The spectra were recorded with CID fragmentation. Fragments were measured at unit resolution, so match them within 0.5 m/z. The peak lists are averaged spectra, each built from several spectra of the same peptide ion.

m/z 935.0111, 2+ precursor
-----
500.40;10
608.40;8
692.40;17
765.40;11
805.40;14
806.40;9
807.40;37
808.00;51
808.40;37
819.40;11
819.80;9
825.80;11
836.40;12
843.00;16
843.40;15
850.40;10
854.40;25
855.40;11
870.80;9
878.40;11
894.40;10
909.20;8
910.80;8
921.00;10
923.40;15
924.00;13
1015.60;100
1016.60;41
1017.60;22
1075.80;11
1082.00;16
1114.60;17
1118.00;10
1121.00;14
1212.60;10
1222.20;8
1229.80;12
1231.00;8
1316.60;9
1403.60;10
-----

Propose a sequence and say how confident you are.
1. ALAPLSSDVPILSC[+57.0215]GGLAK: 99%

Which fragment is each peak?
692.40 y(7)+
805.40 y(8)+
806.40 y(8)+ M+1
807.40 y(16)++
836.40 b(9)-H2O+
843.00 y(17)++
854.40 b(9)+
855.40 b(9)+ M+1
1015.60 y(10)+
1016.60 y(10)+ M+1
1114.60 y(11)+
1212.60 y(12)-NH3+
1229.80 y(12)+
1231.00 y(12)+ M+1
1316.60 y(13)+
1403.60 y(14)+

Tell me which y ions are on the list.
y7, y8, y10, y11, y12, y13, y14, y16 and y17.

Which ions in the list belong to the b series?
b9.